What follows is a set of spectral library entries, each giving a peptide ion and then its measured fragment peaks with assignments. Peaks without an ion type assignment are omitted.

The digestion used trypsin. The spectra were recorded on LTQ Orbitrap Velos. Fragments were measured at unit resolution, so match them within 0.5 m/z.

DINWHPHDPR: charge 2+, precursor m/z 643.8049
272.22 59 y2
529.30 2 b4
666.32 8 b5
667.36 3 b5 13C
758.42 5 y6
759.39 2 y6 13C
900.52 3 b7
901.48 2 b7 13C
997.51 2 b8-H2O
1015.47 100 b8
1016.45 50 b8 13C
Conf.: confident, 99%

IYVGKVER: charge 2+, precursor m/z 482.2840
136.09 3 immonium Y
175.04 7 y1
249.20 49 a2
277.20 33 b2
294.78 3 y5 2+
304.31 4 y2
344.43 57 y6 2+
376.14 11 b3
403.33 28 y3
425.93 60 y7 2+
514.34 3 y4-NH3
531.33 12 y4
532.25 6 y4 13C
588.41 100 y5
589.39 32 y5 13C
660.45 6 b6
687.48 97 y6
688.50 33 y6 13C
789.44 4 b7
850.43 10 y7
851.48 7 y7 13C
Conf.: confident, 99%